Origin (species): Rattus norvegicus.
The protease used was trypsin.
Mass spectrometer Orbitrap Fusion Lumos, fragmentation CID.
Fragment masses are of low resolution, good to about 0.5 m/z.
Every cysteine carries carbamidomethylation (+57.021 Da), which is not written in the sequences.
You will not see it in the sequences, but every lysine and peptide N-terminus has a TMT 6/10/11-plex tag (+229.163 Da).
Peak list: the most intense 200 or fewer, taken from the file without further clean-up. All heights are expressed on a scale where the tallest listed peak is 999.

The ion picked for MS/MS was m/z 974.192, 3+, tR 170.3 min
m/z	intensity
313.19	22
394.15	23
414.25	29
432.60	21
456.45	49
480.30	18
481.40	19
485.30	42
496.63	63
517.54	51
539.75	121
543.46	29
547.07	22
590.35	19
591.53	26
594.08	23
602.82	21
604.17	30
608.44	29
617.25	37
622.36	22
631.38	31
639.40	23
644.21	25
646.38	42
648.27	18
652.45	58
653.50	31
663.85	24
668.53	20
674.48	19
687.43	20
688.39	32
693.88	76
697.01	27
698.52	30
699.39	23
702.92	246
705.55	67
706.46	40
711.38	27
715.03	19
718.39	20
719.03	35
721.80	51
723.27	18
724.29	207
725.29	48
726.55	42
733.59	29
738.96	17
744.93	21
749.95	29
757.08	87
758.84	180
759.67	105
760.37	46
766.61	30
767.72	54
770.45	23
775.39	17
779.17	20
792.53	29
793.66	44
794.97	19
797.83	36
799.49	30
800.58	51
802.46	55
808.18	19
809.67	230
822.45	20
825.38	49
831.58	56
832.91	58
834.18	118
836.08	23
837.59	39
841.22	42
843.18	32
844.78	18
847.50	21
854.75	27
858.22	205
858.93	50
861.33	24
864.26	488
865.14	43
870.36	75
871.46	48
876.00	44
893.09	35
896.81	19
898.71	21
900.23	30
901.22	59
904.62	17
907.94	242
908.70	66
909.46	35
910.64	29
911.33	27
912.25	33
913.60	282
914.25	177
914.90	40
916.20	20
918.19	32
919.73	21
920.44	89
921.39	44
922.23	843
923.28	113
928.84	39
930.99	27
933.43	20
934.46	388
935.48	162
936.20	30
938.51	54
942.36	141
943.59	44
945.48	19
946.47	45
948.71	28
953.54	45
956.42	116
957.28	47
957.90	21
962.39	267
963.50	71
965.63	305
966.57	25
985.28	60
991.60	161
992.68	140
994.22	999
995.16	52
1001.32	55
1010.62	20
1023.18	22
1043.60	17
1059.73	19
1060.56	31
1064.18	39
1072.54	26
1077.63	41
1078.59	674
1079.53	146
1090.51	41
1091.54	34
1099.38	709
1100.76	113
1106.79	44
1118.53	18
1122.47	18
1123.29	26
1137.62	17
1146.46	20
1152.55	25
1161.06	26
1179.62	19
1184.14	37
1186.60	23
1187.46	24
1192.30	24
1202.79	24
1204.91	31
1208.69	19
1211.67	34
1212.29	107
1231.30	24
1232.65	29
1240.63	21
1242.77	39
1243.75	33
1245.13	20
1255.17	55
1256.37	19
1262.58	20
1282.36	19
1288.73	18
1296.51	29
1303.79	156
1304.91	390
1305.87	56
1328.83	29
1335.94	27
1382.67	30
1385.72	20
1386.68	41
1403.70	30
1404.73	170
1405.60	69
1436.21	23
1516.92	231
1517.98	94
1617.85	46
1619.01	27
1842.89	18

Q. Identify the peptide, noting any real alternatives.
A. SYLQAQASPGATPQKPLPQSVMY - 99%

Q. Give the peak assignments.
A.
y2: 313.19
b2: 480.30
b8(2+): 539.75
b12(2+): 702.92
y6: 724.29
y6 isotope: 725.29
y11(2+): 758.84
b5: 792.53
y12(2+): 809.67
b6: 920.44
b6 isotope: 921.39
y15(2+): 922.23
y8: 934.46
y8 isotope: 935.48
y16(2+): 965.63
b7: 991.60
b15(2+): 994.22
b8-H2O: 1060.56
b8: 1078.59
b8 isotope: 1079.53
b17(2+): 1099.38
y19(2+): 1100.76
b10: 1232.65
b11: 1303.79
b21(2+): 1304.91
b12: 1404.73
b12 isotope: 1405.60
y11: 1516.92
y11 isotope: 1517.98
y12: 1617.85
y12 isotope: 1619.01

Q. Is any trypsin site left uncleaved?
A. Missed sites: 0.

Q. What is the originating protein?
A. Peroxisomal acyl-coenzyme A oxidase 2 (Acox2, P97562), residues 454 to 476.